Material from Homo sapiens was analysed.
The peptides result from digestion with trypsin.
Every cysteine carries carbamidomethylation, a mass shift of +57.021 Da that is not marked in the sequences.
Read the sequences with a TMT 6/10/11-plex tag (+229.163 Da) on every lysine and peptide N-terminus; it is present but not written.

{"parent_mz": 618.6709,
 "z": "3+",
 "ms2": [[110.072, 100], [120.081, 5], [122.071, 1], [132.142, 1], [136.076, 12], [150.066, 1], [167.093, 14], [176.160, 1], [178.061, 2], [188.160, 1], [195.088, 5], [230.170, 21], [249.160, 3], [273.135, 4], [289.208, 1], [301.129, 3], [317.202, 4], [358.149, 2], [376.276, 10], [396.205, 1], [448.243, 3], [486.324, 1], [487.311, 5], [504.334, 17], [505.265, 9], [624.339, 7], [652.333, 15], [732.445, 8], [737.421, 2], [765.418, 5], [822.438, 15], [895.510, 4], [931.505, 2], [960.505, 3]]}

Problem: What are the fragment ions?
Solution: 376.276 y1 +K, 504.334 y2 +Q, 732.445 y4 +LD, 895.510 y5 +Y, 317.202 b1 +S, 448.243 b2 +M, 505.265 b3 +G, 652.333 b4 +F, 765.418 b5 +I, 822.438 b6 +G, 486.324 y2-H2O, 487.311 y2-NH3, 289.208 a1, 624.339 a4, 737.421 a5, 167.093 int GH-CO, 195.088 int GH, 273.135 int HY-CO, 301.129 int HY, 358.149 int GHY, 110.072 imm. H, 120.081 imm. F, 136.076 imm. Y, 230.170 tag ion

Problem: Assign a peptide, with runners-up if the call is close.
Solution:
  SMGFIGHYLDQK, probability 0.99

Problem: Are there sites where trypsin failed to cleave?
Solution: No missed cleavages.